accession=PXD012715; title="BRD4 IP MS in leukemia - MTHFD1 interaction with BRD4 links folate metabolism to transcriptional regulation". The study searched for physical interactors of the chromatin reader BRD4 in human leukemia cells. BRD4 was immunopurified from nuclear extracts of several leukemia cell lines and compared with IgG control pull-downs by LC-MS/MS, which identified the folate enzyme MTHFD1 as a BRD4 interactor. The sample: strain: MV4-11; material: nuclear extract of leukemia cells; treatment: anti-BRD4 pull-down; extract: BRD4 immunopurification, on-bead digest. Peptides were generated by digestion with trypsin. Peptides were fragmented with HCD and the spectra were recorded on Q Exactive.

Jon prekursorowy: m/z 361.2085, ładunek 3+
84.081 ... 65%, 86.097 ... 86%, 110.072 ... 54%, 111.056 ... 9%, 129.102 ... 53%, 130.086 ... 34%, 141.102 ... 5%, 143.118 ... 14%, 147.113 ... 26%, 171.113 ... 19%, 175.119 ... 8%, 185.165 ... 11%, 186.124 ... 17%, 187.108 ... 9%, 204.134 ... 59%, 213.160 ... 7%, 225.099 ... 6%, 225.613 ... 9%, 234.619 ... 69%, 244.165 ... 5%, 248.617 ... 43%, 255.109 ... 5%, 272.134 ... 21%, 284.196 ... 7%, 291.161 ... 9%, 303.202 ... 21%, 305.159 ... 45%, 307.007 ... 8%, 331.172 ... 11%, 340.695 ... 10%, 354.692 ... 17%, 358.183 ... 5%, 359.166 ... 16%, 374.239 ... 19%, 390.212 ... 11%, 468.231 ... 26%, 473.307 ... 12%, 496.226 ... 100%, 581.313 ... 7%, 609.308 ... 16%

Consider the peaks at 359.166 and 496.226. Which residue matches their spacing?
A difference of 137.060 is observed; it matches histidine (H), residue mass 137.059.

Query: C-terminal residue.
K = lysine.

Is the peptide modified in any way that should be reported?
None to report.

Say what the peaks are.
{"y1": 147.11, "y3": 374.24, "y4": 473.31, "b3": 359.17, "b4": 496.23, "b4^2": 248.62, "b5": 609.31, "b5^2": 305.16, "b6^2": 354.69, "y1-H2O": 129.10, "y1-NH3": 130.09, "a3": 331.17, "a4": 468.23, "a5": 581.31, "int(IV-CO)": 185.17, "int(IV)": 213.16, "imm K-NH3": 84.08, "imm L/I": 86.10, "imm H": 110.07}

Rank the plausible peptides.
RSDHIVVQK
Est. probability: 0.98
Other possibilities: none found